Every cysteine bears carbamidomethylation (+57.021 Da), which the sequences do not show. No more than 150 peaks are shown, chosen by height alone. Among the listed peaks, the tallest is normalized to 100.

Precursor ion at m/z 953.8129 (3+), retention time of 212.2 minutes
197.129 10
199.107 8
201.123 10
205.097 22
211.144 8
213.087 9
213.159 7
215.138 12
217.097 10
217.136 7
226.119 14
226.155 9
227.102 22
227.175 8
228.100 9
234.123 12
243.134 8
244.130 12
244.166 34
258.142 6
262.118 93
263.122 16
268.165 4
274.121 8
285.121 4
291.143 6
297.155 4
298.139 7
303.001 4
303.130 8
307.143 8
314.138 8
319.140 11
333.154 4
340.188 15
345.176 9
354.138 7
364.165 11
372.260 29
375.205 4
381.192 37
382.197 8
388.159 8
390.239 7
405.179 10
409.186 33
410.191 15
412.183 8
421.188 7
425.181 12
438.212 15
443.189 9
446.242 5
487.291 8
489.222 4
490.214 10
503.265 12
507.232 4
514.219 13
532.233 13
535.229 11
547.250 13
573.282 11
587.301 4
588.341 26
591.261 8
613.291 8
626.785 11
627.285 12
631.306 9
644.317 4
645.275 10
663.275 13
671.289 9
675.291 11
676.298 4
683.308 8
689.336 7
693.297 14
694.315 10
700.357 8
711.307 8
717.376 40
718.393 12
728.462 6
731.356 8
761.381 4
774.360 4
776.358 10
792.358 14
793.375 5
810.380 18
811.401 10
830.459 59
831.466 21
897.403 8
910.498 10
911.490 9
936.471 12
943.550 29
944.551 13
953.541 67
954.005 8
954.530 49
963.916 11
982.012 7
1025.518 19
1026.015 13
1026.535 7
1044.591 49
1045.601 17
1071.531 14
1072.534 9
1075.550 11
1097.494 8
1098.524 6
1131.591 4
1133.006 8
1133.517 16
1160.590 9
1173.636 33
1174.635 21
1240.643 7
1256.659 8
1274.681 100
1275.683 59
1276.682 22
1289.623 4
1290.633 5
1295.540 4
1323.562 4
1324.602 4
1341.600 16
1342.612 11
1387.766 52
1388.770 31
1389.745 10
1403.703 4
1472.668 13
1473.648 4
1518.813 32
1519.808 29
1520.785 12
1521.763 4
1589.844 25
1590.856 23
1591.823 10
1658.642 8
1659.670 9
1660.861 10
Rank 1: FGGFGSSAVSGGSTAAMITETIIETDKPK
ID confidence: 0.90
Could also be: none
Formula: C124H199N31O44S
Monoisotopic mass: 2858.4008 Da
Precursor mass error: +5.6 ppm
Explained intensity: 59%
Protein match: Coatomer subunit delta (ARCN1, P48444)
Protein's organism: Homo sapiens
Explained peaks:
1274.68	y11
262.12	b3
1275.68	y11 M+1
830.46	y7
1387.77	y12
1044.59	y9
717.38	y6
381.19	a4
244.17	y2
1173.64	y10
409.19	b4
1518.81	y13
1388.77	y12 M+1
372.26	y3
1519.81	y13 M+1
943.55	y8
588.34	y5
1589.84	y14
1590.86	y14 M+1
1276.68	y11 M+2
205.10	b2
1174.64	y10 M+1
831.47	y7 M+1
1025.52	y20^2+
810.38	b9
1045.60	y9 M+1
1341.60	b16
263.12	b3 M+1
410.19	b4 M+1
792.36	b9-H2O
693.30	b8-H2O
1026.02	y20^2+ M+1
944.55	y8 M+1
234.12	a3
244.13	int DK
215.14	int IT
319.14	int GGFG
1342.61	b16 M+1
535.23	b6-H2O
1660.86	y15
197.13	int IT-H2O
226.16	y2-H2O
345.18	int TDK
1256.66	y11-H2O
700.36	y6-NH3
711.31	b8
243.13	int IE
303.13	int GSSA
487.29	y4
227.18	int II
897.40	b10
274.12	int AAM
382.20	a4 M+1
982.01	y19^2+
258.14	int SAV
1290.63	y26-H2O^2+

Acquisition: The sample under study is from Homo sapiens. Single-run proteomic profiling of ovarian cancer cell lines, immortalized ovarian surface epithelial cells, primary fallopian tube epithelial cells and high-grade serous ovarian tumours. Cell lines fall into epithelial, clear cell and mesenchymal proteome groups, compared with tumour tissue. The sample: material: cell line; strain: OVSAHO. Fragmentation by HCD.